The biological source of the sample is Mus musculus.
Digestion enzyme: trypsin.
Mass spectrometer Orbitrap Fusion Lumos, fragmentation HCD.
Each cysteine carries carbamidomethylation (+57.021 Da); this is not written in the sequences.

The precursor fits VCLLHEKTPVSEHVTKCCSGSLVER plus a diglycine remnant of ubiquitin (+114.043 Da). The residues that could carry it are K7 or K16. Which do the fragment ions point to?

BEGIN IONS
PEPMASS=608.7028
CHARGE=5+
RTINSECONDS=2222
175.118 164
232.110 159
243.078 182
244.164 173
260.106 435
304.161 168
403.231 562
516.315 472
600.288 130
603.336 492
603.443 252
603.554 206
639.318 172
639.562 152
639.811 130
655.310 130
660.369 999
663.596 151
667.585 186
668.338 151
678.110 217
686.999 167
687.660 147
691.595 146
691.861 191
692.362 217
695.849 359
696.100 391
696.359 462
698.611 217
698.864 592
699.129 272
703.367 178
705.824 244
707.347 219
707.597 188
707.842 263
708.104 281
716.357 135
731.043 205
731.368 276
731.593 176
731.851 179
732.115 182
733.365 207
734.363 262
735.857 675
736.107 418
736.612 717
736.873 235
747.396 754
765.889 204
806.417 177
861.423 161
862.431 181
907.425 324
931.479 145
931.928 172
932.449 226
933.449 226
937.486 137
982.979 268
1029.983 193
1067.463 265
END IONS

The answer is K16, corresponding to VCLLHEKTPVSEHVTK[GG]CCSGSLVER. The observation of y11²⁺ at 705.824, b13²⁺ at 765.889 and y17²⁺ at 1029.983 is consistent with K16 and inconsistent with K7.

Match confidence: very high
Matched peaks:
  175.118 y1
  304.161 y2
  403.231 y3
  516.315 y4
  603.336 y5
  660.369 y6
  747.396 y7
  907.425 y8
  1067.463 y9
  655.310 y10²⁺
  705.824 y11²⁺
  931.928 y15²⁺
  1029.983 y17²⁺
  686.999 y17³⁺
  260.106 b2
  765.889 b13²⁺
  734.363 b6-H2O
  806.417 b14-H2O²⁺
  232.110 a2